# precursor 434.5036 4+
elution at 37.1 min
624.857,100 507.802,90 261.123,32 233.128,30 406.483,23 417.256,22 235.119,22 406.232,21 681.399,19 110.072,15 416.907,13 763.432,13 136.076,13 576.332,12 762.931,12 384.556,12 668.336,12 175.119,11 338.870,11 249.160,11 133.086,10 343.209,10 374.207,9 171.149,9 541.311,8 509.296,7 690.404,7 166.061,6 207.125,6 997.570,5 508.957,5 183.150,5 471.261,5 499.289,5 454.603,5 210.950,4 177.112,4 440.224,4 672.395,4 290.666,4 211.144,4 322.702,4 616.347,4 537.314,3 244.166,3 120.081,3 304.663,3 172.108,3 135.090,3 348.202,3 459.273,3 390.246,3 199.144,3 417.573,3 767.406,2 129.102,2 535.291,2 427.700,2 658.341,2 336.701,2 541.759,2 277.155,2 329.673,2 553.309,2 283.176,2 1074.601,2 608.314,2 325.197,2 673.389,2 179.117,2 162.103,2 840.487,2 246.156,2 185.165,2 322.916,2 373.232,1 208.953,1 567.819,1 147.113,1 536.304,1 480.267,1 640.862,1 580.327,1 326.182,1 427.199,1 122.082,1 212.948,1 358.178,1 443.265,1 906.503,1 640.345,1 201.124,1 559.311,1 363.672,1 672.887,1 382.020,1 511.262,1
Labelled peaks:
175.119 → y(1) +R
246.156 → y(2) +A
343.209 → y(3) +P
172.108 → y(3)^2
480.267 → y(4) +H
690.404 → y(6) +PL
459.273 → y(8)^2 +AR
507.802 → y(9)^2 +P
338.870 → y(9)^3
576.332 → y(10)^2 +H
384.556 → y(10)^3
624.857 → y(11)^2 +P
416.907 → y(11)^3
681.399 → y(12)^2 +L
454.603 → y(12)^3
762.931 → y(13)^2 +Y
508.957 → y(13)^3
541.311 → y(14)^3 +P
406.232 → y(14)^4
211.144 → b(2) +LP
374.207 → b(3) +Y
325.197 → y(3)-18
326.182 → y(3)-17
997.570 → y(9)-17
499.289 → y(9)-17^2
567.819 → y(10)-17^2
616.347 → y(11)-17^2
672.887 → y(12)-17^2
183.150 → a(2)
207.125 → int(PH-28)
233.128 → int(PY-28)
235.119 → int(PH)
249.160 → int(YL-28)
261.123 → int(PY)
277.155 → int(YL)
348.202 → int(LPH)
471.261 → int(PYLP)
511.262 → int(YLPH)
559.311 → int(PHPAR)
672.395 → int(PARPLH)
110.072 → H immonium
136.076 → Y immonium
406.483 → y(14)^4 isotope
509.296 → y(13)^3 isotope
763.432 → y(13)^2 isotope
Peptide call: LPYLPHPARPLHPAR - 0.99
Theoretical neutral mass: 1733.9842 Da
Matched intensity: 78%
Source protein: Taperin (TPRN, Q4KMQ1)
Location: 472-486
Observed mass: 1733.985 Da

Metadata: Derived from Homo sapiens. Digestion enzyme: trypsin. Fragmentation type: HCD.